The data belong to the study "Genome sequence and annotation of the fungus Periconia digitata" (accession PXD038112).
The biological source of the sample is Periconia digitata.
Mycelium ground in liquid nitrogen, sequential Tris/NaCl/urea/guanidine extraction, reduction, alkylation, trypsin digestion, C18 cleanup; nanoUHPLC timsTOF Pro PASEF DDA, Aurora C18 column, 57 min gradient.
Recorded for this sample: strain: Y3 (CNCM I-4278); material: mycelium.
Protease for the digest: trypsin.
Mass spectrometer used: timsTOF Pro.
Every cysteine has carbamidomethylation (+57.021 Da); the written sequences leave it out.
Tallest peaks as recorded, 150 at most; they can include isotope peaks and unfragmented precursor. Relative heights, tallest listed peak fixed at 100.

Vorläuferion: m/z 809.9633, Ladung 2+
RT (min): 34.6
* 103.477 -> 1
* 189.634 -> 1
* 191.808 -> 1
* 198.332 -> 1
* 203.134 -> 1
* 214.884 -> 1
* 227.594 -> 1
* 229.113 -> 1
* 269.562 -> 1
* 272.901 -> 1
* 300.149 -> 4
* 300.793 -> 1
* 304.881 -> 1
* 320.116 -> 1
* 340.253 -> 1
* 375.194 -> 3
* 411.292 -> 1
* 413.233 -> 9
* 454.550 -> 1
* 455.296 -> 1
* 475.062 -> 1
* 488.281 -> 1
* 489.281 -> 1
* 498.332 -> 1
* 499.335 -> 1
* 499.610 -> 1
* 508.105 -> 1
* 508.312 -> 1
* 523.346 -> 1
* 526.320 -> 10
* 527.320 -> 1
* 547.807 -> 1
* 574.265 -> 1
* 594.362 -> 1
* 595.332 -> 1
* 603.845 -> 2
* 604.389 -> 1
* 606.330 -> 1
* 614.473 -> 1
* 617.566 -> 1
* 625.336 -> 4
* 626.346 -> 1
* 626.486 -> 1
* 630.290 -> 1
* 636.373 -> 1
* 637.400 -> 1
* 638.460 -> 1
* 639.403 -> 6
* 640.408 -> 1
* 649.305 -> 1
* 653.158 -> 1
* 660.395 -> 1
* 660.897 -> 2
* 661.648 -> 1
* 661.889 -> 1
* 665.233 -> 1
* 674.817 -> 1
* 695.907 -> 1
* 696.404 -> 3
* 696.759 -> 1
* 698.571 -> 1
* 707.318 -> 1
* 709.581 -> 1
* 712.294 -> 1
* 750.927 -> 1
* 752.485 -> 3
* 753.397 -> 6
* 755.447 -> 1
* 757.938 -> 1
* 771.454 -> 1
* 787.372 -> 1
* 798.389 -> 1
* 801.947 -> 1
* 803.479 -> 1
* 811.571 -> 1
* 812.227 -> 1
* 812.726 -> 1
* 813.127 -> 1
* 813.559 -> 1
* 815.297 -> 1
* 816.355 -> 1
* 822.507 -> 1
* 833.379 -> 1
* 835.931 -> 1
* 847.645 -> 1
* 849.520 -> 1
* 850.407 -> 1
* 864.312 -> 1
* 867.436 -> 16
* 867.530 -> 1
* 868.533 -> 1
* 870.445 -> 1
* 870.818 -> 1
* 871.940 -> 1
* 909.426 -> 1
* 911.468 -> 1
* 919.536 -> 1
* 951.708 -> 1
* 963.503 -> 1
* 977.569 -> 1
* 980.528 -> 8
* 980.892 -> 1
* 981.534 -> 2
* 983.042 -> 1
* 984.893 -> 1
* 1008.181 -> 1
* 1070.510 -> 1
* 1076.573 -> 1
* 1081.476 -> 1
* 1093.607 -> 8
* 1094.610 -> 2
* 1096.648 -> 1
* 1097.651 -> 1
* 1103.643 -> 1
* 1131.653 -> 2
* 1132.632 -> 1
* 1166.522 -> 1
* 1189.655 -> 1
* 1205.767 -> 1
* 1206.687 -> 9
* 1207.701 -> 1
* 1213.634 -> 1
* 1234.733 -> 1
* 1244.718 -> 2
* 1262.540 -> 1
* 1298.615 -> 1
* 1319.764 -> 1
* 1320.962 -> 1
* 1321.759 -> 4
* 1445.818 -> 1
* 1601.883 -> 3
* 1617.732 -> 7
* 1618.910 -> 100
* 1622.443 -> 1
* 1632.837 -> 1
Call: DIAILLINQHIAER
How sure: 99%
Mass error: -5.1 ppm | Share of listed intensity explained: 79% | Bonds covered: 10 of 13 | Protein match: V-type proton ATPase subunit F (PDIGIT_LOCUS10569, A0A9W4UMN4) | Location: 69-82 | Taxon: Periconia digitata | Precursor neutral mass: 1617.912 Da
Annotated peaks: 375.194 = y3, 488.281 = y4, 625.336 = y5, 753.397 = y6, 867.436 = y7, 980.528 = y8, 1093.607 = y9, 1206.687 = y10, 603.845 = y10(2+), 1319.764 = y11, 660.395 = y11(2+), 695.907 = y12(2+), 229.113 = b2, 300.149 = b3, 413.233 = b4, 526.320 = b5, 639.403 = b6, 752.485 = b7, 1131.653 = b10, 1244.718 = b11, 850.407 = y7-NH3, 963.503 = y8-NH3, 1076.573 = y9-NH3, 1189.655 = y10-NH3, 595.332 = y10-NH3(2+), 508.312 = b5-H2O, 977.569 = b9-NH3, 1103.643 = a10, 1618.910 = precursor, 411.292 = internal IAIL, 527.320 = b5 13C, 640.408 = b6 13C, 981.534 = y8 13C, 1094.610 = y9 13C